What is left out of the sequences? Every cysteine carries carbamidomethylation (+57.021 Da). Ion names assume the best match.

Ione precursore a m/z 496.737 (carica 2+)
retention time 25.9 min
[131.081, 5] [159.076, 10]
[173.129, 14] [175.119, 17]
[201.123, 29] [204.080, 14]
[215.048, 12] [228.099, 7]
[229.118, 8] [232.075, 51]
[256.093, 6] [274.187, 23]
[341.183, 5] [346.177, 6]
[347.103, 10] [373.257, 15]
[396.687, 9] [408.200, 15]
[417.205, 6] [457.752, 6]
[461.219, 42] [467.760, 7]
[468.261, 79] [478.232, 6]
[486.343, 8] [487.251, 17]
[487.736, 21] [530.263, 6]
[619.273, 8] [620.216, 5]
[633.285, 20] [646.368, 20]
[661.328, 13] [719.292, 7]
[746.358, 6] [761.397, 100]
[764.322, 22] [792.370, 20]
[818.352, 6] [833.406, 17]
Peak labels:
  175.119 y1 +R
  274.187 y2 +V
  373.257 y3 +V
  486.343 y4 +L
  646.368 y5 +C
  761.397 y6 +D
  461.219 y7++ +C
  232.075 b2 +AC
  347.103 b3 +D
  620.216 b5 +CL
  719.292 b6 +V
  818.352 b7 +V
  204.080 a2
  487.736 prec-H2O++
Best match: ACDCLVVR
Est. probability: 99%
PTMs: only the fixed ones
Calculated mass: 991.4579 Da
Explained intensity: 48%
Bonds covered: 7 of 7

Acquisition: Experimental condition: run type: standard. Tandem mass spectra were obtained by HCD. The sample consists of synthetic peptides.